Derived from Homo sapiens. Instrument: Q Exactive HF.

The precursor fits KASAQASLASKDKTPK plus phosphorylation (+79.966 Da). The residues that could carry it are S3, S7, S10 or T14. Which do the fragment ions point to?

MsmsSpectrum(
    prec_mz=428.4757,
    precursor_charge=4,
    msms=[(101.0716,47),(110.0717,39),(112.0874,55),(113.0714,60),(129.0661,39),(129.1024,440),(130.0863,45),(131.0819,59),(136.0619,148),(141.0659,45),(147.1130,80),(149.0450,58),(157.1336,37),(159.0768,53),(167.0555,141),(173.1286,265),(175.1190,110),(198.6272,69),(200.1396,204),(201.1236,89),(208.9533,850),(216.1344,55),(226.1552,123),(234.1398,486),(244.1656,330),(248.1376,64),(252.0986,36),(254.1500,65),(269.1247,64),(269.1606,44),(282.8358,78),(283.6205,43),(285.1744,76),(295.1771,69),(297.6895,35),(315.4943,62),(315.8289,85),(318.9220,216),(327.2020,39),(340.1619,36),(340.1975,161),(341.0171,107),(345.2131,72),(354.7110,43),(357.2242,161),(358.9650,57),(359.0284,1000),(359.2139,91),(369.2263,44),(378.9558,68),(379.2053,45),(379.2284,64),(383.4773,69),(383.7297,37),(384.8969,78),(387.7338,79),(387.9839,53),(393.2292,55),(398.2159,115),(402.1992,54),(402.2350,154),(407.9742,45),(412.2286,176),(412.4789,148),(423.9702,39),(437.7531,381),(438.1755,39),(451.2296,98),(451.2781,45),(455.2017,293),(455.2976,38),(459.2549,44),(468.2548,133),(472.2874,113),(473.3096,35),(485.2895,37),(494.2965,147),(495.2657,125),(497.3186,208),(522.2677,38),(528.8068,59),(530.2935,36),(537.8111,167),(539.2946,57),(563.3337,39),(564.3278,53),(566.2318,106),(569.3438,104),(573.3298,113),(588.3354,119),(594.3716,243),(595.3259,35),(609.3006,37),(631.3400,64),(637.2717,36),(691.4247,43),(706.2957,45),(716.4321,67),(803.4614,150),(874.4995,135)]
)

KAS[Phospho]AQASLASKDKTPK, with S3 as the site. Putting the modification on S3 matches y10++ at 537.8111, b5 at 566.2318 and y11++ at 573.3298; putting it on S7 does not. y7++ at 402.2350, y8++ at 437.7531 and y10++ at 537.8111 will fit S3 but will not fit S10. Take y7++ at 402.2350, y8++ at 437.7531 and y10++ at 537.8111: this evidence fits S3 and not T14.

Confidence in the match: 0.99
Ion assignments: {"y1-H2O": 129.1024, "y8++": 437.7531, "y2": 244.1656, "b2": 200.1396, "y10++": 537.8111, "b4-H3PO4": 340.1975, "y7++": 402.2350, "y7": 803.4614, "y9++": 494.2965, "y8": 874.4995, "b5-H3PO4": 468.2548, "y2-H2O": 226.1552, "y5": 588.3354, "y11++": 573.3298, "b5": 566.2318, "y1": 147.1130, "y3": 345.2131, "y6": 716.4321, "y10-H2O++": 528.8068, "b6-H3PO4": 539.2946, "y7-H2O++": 393.2292, "internal-ASKD": 402.1992, "y11-H2O++": 564.3278, "Imm-Q": 101.0716, "y1-NH3": 130.0863, "b7-H2O": 706.2957, "b3-H3PO4": 269.1606, "internal-SKDK": 459.2549, "b5++": 283.6205, "y3-H2O": 327.2020, "b4": 438.1755, "prec-H2O++++": 423.9702, "y4-H2O": 455.2976, "b15+++": 522.2677, "y9-H2O++": 485.2895, "b6": 637.2717, "y4": 473.3096}